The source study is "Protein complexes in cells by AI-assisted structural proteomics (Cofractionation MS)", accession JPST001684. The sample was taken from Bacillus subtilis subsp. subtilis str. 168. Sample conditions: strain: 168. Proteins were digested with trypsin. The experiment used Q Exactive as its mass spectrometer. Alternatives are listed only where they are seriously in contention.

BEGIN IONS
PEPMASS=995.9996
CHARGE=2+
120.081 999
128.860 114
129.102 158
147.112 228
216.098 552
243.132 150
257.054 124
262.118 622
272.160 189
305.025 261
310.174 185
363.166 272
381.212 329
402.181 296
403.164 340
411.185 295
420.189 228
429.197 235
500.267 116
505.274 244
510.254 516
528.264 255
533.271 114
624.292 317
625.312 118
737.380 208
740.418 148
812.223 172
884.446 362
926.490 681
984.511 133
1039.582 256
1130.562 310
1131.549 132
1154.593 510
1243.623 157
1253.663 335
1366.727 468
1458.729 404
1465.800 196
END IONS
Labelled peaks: y1 +K = 147.112, y2 +Y = 310.174, y3 +A = 381.212, y4 +E = 510.254, y5 +N = 624.292, y6 +I = 737.380, y7 +F = 884.446, y9 +M(ox)V = 1130.562, y10 +L = 1243.623, y12 +SQ = 1458.729, b2 +FN = 262.118, b3 +T = 363.166, b4 +G = 420.189, b5 +I = 533.271, y1-H2O = 129.102, b4-H2O = 402.181, b4-NH3 = 403.164, a5 = 505.274, int. NT = 216.098, int. TGI = 272.160, F immonium = 120.081
ID: FNTGISQLM(ox)VFINEAYK, 99%
Calculated mass: 1989.9870 Da
Intensity explained: 60%
Cleavages seen: 13 of 16
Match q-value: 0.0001
Protein match: Leucine--tRNA ligase (leuS, P36430)
Protein's organism: Bacillus subtilis
Observed mass: 1989.985 Da